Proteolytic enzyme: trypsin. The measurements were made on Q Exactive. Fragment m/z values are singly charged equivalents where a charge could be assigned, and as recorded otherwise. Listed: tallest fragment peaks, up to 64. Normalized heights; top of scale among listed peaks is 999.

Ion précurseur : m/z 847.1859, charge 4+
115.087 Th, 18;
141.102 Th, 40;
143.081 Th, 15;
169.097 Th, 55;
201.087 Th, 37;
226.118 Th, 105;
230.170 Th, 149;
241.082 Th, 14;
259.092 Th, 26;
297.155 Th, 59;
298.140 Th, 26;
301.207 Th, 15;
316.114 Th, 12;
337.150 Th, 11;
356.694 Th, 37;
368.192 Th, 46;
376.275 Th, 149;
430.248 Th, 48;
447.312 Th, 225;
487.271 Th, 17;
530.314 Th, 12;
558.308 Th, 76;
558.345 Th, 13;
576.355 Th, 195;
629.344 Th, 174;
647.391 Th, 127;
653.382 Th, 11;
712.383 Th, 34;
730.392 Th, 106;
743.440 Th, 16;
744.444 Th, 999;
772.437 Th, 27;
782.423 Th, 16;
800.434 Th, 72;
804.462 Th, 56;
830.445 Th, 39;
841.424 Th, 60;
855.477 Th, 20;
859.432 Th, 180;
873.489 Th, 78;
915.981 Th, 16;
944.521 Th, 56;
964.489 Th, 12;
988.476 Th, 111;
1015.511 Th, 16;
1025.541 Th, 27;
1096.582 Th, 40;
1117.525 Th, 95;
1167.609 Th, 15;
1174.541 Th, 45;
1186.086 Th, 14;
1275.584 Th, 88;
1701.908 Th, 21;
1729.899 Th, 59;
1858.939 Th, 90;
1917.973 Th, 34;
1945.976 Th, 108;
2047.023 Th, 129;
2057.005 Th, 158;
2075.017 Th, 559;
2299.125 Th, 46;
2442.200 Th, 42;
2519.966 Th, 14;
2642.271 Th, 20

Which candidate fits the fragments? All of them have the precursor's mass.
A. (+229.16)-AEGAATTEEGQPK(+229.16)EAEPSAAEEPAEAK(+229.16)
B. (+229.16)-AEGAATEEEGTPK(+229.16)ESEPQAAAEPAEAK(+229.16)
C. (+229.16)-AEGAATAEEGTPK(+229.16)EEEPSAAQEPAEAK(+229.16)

B = (+229.16)-AEGAATEEEGTPK(+229.16)ESEPQAAAEPAEAK(+229.16). Number of matched b and y ions: 13 for A, 25 for B and 13 for C.

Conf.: 0.99
Ion assignments:
AA-CO internal 115.087
PA-CO internal 141.102
AA internal 143.081
PA internal 169.097
AE internal 201.087
PQ internal 226.118
whole tag 230.170
EE-H2O internal 241.082
EE internal 259.092
PQA internal 297.155
AEP internal 298.140
b1 301.207
EEG internal 316.114
PQAA internal 368.192
y1 376.275
b2 430.248
y2 447.312
b3 487.271
a4 530.314
b4 558.308
y3-H2O 558.345
y3 576.355
b5 629.344
y4 647.391
b6-H2O 712.383
b6 730.392
y5 744.444
PK(+229.16)ESE internal 800.434
b7-H2O 841.424
y6-H2O 855.477
b7 859.432
y6 873.489
y7 944.521
b15-H2O 2+ 964.489
b8 988.476
b9 1117.525
b10 1174.541
b19 2+ 1186.086
b11 1275.584
a13 1701.908
b13 1729.899
b14 1858.939
a15 1917.973
b15 1945.976
a16 2047.023
b16-H2O 2057.005
b16 2075.017
b20 2442.200
b22 2642.271